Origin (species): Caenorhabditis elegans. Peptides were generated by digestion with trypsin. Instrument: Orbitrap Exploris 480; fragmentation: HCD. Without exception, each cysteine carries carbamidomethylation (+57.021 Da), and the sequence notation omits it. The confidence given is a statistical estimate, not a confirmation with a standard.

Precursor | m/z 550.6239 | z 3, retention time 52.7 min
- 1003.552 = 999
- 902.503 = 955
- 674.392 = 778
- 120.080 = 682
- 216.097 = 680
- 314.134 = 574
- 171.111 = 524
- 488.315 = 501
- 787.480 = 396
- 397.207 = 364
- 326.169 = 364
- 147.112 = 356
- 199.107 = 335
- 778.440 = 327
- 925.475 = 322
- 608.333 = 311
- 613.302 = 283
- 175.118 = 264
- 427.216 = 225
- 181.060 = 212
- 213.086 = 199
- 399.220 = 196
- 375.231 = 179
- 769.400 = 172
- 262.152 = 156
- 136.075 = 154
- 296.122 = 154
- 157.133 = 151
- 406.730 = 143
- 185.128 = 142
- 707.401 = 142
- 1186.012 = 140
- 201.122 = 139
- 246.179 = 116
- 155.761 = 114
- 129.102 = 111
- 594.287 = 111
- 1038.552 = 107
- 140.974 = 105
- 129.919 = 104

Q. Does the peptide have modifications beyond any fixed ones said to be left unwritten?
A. Yes. Modification(s): oxidation on M8.

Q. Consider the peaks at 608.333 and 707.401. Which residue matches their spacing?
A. The gap is 99.068, which matches valine (V), residue mass 99.068.

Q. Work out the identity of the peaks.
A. y1 (147.11), y2 (246.18), y5 (608.33), y6 (707.40), y7 (778.44), y8 (925.48), y9 (1038.55), b2 (216.10), y1-H2O (129.10), b3-NH3 (296.12), b6-H2O (594.29), internal PDL (326.17), internal PDLA (397.21), immonium F (120.08)

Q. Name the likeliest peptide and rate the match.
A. SQPDLAIM[+15.9949]AVNTFVK
Probability: 99%

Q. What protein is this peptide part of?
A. AP complex subunit beta (apb-1, Q9N4F3), residues 79 to 93.